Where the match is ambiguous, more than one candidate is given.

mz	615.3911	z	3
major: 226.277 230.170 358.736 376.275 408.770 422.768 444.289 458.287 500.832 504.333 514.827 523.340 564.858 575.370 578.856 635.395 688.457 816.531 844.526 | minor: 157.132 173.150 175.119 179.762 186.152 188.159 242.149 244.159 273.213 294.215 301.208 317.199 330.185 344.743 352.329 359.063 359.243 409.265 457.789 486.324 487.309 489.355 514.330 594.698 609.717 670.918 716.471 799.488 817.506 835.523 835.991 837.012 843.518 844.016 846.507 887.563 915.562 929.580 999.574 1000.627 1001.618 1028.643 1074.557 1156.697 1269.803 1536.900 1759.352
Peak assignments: tag ion (230.170) | internal LQ (242.149) | y2-17^2 (244.159) | b1^2 (294.215) | b2^2 (358.736) | y1-17 (359.243) | y1 (376.275) | b3^2 (422.768) | b4^2 (458.287) | y2-18 (486.324) | y2-17 (487.309) | y2 (504.333) | b5^2 (514.827) | y8^2 (564.858) | y3 (575.370) | b6^2 (578.856) | precursor-17^3 (609.717) | b7^2 (635.395) | b8^2 (670.918) | y4 (688.457) | b2 (716.471) | y5-17 (799.488) | a3 (816.531) | b3 (844.526) | a4 (887.563) | b4 (915.562) | y6 (929.580) | y7 (1000.627) | b5 (1028.643) | b6 (1156.697) | b7 (1269.803)
Call: (tmt)-K(tmt)EQALQLAQK(tmt)
Estimated confidence: near certain, 99%
Theoretical neutral mass: 1843.1500 Da | Error: +0.8 ppm | Bonds covered: 9 of 9 | Source protein: Succinate--CoA ligase [ADP-forming] subunit beta, mitochondrial (SUCLA2, Q9P2R7) | Measured neutral mass: 1843.151 Da

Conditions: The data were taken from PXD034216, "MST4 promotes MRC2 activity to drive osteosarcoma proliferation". The origin of the sample is Homo sapiens. Sample conditions: strain: SaOS-2; material: osteosarcoma cells; tmt mix: MST4 overexpression and empty vector control, three replicates each. Protease for the digest: trypsin. The instrument in this experiment was Orbitrap Fusion; ions were fragmented by HCD.